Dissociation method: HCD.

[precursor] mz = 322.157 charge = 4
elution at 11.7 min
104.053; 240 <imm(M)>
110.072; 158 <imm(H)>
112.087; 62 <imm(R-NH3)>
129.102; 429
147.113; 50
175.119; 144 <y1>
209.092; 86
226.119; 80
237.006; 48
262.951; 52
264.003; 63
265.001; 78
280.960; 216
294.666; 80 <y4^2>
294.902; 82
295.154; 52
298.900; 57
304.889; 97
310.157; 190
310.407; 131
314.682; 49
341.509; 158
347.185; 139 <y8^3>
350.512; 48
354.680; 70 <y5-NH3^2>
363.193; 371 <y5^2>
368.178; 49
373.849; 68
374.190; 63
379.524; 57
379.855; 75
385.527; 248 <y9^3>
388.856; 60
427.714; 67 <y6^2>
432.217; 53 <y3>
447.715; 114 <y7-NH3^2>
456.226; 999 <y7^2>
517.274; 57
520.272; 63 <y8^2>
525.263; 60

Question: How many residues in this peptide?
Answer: Length: 10 residues.

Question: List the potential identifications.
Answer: MDKGEHRQER
Confidence in the match: confident

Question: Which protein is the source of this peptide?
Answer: RNA-binding protein EWS (EWSR1, Q01844), residues 642 to 651.

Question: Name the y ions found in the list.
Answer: y1, y3, y4, y5, y6, y7, y8 and y9.